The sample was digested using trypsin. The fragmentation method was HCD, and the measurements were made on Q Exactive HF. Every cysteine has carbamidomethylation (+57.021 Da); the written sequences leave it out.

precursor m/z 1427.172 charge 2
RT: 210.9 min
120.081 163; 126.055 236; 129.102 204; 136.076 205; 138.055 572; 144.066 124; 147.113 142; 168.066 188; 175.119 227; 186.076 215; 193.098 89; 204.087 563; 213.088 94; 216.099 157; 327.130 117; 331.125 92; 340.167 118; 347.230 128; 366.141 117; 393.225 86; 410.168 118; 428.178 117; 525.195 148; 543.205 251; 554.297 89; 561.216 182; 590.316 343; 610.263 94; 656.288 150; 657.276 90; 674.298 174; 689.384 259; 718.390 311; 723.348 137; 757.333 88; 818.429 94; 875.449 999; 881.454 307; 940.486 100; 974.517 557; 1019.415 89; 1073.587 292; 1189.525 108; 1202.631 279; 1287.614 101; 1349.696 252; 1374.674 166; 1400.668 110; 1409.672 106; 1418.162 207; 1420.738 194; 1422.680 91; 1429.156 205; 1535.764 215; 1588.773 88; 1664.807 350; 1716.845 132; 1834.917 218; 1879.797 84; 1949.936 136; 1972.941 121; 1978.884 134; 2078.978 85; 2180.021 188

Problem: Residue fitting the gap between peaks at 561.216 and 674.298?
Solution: The observed gap, 113.082, agrees with the residue mass of leucine or isoleucine (L/I), 113.084.

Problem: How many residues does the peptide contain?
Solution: It has 26 residues.

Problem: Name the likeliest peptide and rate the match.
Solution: ETNTDITEDGIEDAFEVVGEVNETVK, firm

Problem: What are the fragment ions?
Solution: y1 at 147.113, y3 at 347.230, y5 at 590.316, y6 at 689.384, y7 at 818.429, y8 at 875.449, y9 at 974.517, y10 at 1073.587, y11 at 1202.631, y12 at 1349.696, y13 at 1420.738, y14 at 1535.764, y15 at 1664.807, y17 at 1834.917, y18 at 1949.936, y19 at 2078.978, y20 at 2180.021, b5 at 561.216, b6 at 674.298, b9 at 1019.415, b11 at 1189.525, b17 at 1879.797, b18 at 1978.884, y1-18 at 129.102, b2-18 at 213.088, b3-18 at 327.130, b4-18 at 428.178, b5-18 at 543.205, b6-18 at 656.288, b6-17 at 657.276, b7-18 at 757.333, parent-18^2 at 1418.162, int(TN) at 216.099, int(NTD) at 331.125, imm(F) at 120.081